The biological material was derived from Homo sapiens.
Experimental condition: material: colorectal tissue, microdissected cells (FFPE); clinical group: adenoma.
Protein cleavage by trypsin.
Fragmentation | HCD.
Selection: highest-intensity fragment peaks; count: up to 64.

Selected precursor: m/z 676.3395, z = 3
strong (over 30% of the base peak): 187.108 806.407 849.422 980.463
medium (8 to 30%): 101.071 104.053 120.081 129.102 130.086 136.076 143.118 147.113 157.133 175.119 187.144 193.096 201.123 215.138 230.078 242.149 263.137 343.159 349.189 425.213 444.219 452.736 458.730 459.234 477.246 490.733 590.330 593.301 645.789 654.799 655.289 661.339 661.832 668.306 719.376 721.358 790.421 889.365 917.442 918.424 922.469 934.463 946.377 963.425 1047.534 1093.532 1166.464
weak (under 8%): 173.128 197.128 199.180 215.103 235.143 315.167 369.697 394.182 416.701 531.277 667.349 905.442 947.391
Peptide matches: {"DNLLHQQMLQSEIQAMK": "99%"}
PTMs: none
Formula: C85H143N25O28S2
Theoretical neutral mass: 2025.9976 Da
Mass error: -0.4 ppm
Intensity explained: 50%
Backbone bonds with an ion: 13 of 16
Protein match: Protein-tyrosine kinase 6 (PTK6, Q13882)
Observed mass: 2025.997 Da
Order not shown by the fragments: D1-N2, L4-H5, A15-M16
Fragment annotation: 101.071 immonium Q | 104.053 immonium M | 129.102 y1-H2O | 130.086 y1-NH3 | 147.113 y1 | 230.078 b2 | 242.149 int. LQ | 315.167 a3 | 343.159 b3 | 349.189 y3 | 394.182 int. HQQ | 416.701 b7-NH3(2+) | 425.213 b7(2+) | 458.730 y8-H2O(2+) | 459.234 y4-H2O | 477.246 y4 | 490.733 b8(2+) | 590.330 y5 | 593.301 b5 | 719.376 y6 | 721.358 b6 | 806.407 y7 | 849.422 b7 | 917.442 y8-NH3 | 934.463 y8 | 963.425 b8-NH3 | 980.463 b8 | 1047.534 y9 | 1093.532 b9